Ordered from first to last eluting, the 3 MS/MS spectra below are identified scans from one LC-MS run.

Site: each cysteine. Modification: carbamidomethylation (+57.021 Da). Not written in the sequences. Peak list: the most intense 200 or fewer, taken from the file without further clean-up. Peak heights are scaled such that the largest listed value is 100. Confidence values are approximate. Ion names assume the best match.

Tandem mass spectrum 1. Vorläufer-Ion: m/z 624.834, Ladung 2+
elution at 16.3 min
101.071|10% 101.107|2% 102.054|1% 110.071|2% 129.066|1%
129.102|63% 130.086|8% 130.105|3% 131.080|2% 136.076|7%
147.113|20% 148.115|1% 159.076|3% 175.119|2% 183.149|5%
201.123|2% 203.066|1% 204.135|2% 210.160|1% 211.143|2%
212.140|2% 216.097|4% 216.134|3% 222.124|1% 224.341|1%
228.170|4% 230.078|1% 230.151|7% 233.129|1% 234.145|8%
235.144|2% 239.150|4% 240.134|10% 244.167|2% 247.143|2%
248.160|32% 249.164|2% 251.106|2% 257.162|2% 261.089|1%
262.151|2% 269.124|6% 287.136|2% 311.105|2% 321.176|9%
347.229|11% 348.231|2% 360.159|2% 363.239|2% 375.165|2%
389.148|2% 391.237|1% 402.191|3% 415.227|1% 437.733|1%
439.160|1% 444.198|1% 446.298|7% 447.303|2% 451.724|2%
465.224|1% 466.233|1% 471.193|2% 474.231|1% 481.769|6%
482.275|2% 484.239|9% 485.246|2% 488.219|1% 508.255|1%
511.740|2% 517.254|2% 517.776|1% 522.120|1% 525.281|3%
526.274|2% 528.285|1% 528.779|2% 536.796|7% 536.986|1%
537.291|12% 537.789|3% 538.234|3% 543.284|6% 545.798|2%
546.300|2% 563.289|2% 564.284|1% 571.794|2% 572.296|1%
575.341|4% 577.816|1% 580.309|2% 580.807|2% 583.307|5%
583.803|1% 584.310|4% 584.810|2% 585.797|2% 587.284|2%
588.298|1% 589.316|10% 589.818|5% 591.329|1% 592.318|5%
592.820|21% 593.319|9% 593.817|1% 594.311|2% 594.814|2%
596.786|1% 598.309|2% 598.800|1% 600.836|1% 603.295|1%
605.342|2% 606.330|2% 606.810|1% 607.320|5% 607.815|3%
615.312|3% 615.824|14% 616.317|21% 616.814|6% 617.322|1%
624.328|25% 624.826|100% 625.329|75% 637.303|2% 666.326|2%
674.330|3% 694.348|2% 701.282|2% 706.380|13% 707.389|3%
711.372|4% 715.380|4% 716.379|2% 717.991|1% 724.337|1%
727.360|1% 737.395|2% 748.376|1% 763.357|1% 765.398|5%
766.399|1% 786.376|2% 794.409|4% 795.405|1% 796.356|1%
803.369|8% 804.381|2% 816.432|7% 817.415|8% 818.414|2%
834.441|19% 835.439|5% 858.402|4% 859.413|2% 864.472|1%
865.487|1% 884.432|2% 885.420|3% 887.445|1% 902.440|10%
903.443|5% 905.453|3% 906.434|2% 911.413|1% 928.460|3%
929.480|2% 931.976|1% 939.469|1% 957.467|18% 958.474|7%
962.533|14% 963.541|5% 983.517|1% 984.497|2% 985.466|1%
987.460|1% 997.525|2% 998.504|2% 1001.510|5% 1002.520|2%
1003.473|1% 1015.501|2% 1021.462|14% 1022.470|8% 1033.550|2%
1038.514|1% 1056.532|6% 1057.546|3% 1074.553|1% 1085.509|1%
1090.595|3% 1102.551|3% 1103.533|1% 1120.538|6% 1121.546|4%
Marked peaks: y(1) 147.113; y(2) 248.160; y(3) 347.229; y(4) 446.298; y(5) 575.341; y(6) 706.380; y(7) 834.441; y(8) 962.533; y(8)^2 481.769; y(9) 1090.595; y(9)^2 545.798; y(10)^2 589.316; b(2) 159.076; b(3) 287.136; b(4) 415.227; b(5) 543.284; b(6) 674.330; b(7) 803.369; b(7)^2 402.191; b(8) 902.440; b(8)^2 451.724; b(9) 1001.510; b(10) 1102.551; y(1)-H2O 129.102; y(1)-NH3 130.086; y(2)-H2O 230.151; y(7)-H2O 816.432; y(7)-NH3 817.415; y(9)-H2O^2 536.796; y(9)-NH3^2 537.291; y(10)-H2O^2 580.309; b(3)-H2O 269.124; b(5)-H2O 525.281; b(8)-H2O 884.432; b(8)-NH3 885.420; a(2) 131.080; p-H2O^2 615.824; p-NH3^2 616.317; int(VT) 201.123; int(SQ) 216.097; int(QK) 257.162; int(ME) 261.089; int(MEV) 360.159; int(QME) 389.148; int(QMEV) 488.219; immonium Q 101.071; immonium K 101.107; immonium E 102.054; y(1)-H2O isotope 130.105; y(1) isotope 148.115; y(2) isotope 249.164; y(3) isotope 348.231; y(4) isotope 447.303; y(8)^2 isotope 482.275; y(9)-NH3^2 isotope 537.789; y(9)^2 isotope 546.300; y(10)-H2O^2 isotope 580.807; y(10)^2 isotope 589.818; p-NH3^2 isotope 616.814; y(6) isotope 707.389; y(7)-NH3 isotope 818.414; y(7) isotope 835.439; b(8) isotope 903.443; y(8) isotope 963.541; b(9) isotope 1002.520
Suggested sequence: ASQKQMEVVTK
How sure: near certain, 99%
Runners-up: none found
Elemental formula: C52H93N15O18S
Bonds covered: 10 of 10

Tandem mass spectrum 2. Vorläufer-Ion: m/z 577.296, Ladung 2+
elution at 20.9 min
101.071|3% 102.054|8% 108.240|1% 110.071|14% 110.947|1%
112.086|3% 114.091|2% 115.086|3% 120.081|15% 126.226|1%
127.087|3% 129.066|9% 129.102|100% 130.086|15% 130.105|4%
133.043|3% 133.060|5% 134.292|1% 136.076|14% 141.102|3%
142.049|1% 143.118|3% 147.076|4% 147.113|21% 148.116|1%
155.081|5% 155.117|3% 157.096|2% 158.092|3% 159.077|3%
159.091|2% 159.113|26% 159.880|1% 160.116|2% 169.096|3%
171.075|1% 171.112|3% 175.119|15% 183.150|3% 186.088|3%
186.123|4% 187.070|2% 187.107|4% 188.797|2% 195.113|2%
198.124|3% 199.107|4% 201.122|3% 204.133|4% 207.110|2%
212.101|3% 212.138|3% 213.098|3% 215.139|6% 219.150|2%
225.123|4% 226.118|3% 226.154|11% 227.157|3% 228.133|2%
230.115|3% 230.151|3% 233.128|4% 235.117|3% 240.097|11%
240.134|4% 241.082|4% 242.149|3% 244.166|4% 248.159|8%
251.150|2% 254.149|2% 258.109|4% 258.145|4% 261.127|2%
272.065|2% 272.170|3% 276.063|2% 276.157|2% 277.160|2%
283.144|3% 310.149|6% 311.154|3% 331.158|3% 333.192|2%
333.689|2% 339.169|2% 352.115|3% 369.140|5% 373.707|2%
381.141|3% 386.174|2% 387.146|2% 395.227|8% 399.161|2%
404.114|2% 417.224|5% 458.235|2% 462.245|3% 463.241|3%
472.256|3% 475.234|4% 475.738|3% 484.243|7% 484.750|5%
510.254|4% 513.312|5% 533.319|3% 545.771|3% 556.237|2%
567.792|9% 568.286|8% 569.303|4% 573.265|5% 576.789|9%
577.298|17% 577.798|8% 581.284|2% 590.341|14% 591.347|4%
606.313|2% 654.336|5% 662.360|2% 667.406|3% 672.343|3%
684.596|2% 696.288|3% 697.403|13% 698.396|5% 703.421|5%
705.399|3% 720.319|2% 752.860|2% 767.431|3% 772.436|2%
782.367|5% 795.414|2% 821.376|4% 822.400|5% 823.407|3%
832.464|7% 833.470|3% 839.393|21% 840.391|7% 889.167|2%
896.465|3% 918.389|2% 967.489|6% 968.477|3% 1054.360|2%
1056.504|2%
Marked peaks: y(1) 147.113; y(2) 248.159; y(3) 395.227; y(4) 510.254; y(5) 581.284; y(7) 782.367; y(8) 839.393; y(9) 967.489; y(9)^2 484.243; b(2) 187.107; y(1)-H2O 129.102; y(1)-NH3 130.086; y(2)-H2O 230.151; y(6)-H2O^2 339.169; y(8)-H2O 821.376; y(9)-H2O^2 475.234; b(2)-H2O 169.096; a(2) 159.113; p-H2O^2 568.286; p^2 577.298; immonium F 120.081; y(1)-H2O isotope 130.105; y(1) isotope 148.116; a(2) isotope 160.116; y(9)-H2O^2 isotope 475.738; p^2 isotope 577.798; y(8) isotope 840.391
Suggested sequence: SVKGSNADFTK
How sure: near certain, 99%
Runners-up: none found
Elemental formula: C49H80N14O18
Bonds covered: 8 of 10

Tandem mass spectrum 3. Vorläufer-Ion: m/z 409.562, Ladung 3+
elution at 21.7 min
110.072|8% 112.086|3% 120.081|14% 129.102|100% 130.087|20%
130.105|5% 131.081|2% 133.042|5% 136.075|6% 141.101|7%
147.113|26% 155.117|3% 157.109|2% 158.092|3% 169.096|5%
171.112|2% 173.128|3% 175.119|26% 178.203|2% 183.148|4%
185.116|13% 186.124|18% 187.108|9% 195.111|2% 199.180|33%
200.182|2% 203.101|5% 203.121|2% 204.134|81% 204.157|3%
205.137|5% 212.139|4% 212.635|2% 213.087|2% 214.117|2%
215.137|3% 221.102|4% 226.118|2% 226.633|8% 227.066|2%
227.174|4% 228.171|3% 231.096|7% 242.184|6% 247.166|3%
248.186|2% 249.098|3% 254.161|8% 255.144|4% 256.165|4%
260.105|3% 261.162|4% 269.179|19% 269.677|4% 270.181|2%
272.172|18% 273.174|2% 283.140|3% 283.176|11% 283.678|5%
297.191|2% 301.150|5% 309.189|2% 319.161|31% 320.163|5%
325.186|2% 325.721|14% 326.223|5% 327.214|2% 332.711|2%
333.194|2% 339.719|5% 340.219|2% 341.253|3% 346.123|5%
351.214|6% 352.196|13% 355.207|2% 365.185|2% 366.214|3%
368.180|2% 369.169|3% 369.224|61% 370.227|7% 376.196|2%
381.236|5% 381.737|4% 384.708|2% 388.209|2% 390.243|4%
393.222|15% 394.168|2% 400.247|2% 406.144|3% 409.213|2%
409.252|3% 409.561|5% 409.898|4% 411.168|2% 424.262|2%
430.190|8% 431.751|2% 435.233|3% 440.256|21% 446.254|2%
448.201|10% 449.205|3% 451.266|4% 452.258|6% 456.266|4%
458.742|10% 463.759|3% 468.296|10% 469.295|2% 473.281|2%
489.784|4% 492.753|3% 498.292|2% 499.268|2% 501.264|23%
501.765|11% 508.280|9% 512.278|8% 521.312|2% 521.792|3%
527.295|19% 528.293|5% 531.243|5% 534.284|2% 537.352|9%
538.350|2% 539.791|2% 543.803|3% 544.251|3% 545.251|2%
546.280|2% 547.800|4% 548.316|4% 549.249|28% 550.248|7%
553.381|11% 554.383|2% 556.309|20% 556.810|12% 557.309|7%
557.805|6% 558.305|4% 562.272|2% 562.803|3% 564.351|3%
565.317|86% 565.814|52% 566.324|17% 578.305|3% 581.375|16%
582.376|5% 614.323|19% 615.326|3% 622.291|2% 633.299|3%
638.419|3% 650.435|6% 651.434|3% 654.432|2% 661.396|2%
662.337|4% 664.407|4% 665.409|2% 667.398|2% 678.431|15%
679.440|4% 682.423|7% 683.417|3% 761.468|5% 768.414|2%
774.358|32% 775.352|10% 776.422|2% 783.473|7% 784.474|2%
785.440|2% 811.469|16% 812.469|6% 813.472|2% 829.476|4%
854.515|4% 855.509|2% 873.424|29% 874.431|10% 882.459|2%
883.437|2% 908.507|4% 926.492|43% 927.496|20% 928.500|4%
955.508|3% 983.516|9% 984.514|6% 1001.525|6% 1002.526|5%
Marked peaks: y(1) 147.113; y(2) 204.134; y(3) 319.161; y(4) 448.201; y(5) 549.249; y(6) 662.337; y(7)^2 388.209; y(10)^2 565.317; b(2) 195.111; b(3) 351.214; b(4) 452.258; b(4)^2 226.633; b(5)^2 283.176; b(6) 678.431; b(6)^2 339.719; b(7)^2 390.243; b(8) 908.507; b(9)^2 512.278; y(1)-H2O 129.102; y(1)-NH3 130.087; y(2)-H2O 186.124; y(2)-NH3 187.108; y(3)-H2O 301.150; y(4)-H2O 430.190; y(5)-H2O 531.243; y(9)-NH3^2 508.280; y(10)-H2O^2 556.309; b(4)-NH3 435.233; b(5)-NH3 548.316; b(6)-NH3 661.396; b(7)-H2O 761.468; b(7)-H2O^2 381.236; b(8)-NH3^2 446.254; a(6) 650.435; p^3 409.561; int(TED) 346.123; int(PRT) 355.207; int(PRTL) 468.296; int(PRTLI) 581.375; int(PRTLIT) 682.423; immonium R-NH3 112.086; y(1)-H2O isotope 130.105; y(2) isotope 205.137; b(5)^2 isotope 283.678; y(3) isotope 320.163; b(6)^2 isotope 340.219; b(7)-H2O^2 isotope 381.737; p^3 isotope 409.898; y(4) isotope 449.205; int(PRTL) isotope 469.295; y(5) isotope 550.248; y(10)-H2O^2 isotope 556.810; y(10)-H2O^2 2nd isotope 557.309; y(10)^2 isotope 565.814; int(PRTLI) isotope 582.376; a(6) isotope 651.434; b(6) isotope 679.440
Suggested sequence: PPRTLITEDGK
How sure: near certain, 99%
Runners-up: none found
Elemental formula: C53H91N15O18
Bonds covered: 10 of 10
Likely interfering peptide: LIKVCSSAPPR (3+, m/z 409.90): y(1) 175.119; b(2) 227.174; y(2) 272.172; y(3) 369.224; y(5) 527.295; y(6) 614.323; y(7) 774.358; y(8) 873.424; y(9) 1001.525

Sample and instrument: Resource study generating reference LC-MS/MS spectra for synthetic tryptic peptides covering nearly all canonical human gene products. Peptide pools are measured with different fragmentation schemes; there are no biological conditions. Conditions of this sample: run type: standard. For these spectra the fragmentation method was HCD. Source: synthetic peptides.